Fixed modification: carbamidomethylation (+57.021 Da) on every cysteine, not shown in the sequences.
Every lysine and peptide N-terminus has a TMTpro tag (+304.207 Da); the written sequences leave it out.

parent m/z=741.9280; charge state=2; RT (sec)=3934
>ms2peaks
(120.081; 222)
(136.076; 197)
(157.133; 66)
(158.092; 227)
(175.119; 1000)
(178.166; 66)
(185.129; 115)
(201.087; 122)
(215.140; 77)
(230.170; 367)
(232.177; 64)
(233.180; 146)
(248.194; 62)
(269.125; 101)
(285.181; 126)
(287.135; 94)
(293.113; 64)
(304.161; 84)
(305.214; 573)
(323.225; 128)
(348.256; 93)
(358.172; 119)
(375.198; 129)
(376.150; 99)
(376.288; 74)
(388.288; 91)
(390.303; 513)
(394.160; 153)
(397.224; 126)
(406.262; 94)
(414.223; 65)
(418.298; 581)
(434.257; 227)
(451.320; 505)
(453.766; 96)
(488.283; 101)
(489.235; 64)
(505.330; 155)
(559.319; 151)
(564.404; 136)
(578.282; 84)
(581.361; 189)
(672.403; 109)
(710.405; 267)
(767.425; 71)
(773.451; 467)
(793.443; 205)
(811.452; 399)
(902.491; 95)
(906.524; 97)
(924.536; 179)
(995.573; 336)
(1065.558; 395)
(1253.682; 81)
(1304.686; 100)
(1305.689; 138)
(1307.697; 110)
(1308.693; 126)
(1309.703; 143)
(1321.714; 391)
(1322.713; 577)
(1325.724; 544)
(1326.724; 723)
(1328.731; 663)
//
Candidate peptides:
* IYETLALAER [confident, 99%]
Elemental formula: C61[13C]7H112N14[15N]2O20; Precursor mass error: +0.0 ppm; Intensity explained: 52%; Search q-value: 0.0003; Protein match: Lariat debranching enzyme (Dbr1, A6I2E0); Residues: 16-25; Taxon: Rattus norvegicus; Precursor neutral mass: 1481.841 Da; Residues whose order the peaks leave open: none
Interpreted peaks:
imm Y 136.076
internal LA-CO 157.133
y1-NH3 158.092
y1 175.119
internal LA 185.129
internal AE 201.087
internal TL 215.140
y2-NH3 287.135
internal YE 293.113
y2 304.161
whole tag 305.214
y3-NH3 358.172
y3 375.198
internal YET-H2O 376.150
a1 390.303
internal YET 394.160
b1 418.298
y4 488.283
y5 559.319
b2 581.361
y6 672.403
b3 710.405
y7 773.451
b4-H2O 793.443
b4 811.452
y8 902.491
b5-H2O 906.524
b5 924.536
b6 995.573
y9 1065.558

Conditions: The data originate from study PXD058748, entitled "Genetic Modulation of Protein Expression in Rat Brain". Species sampled: Rattus norvegicus. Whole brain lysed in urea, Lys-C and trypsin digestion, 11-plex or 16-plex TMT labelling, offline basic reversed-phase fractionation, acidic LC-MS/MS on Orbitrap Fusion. Recorded for this sample: material: whole brain. Proteolysis was carried out with trypsin. Fragmentation by HCD; spectra measured on Orbitrap Fusion.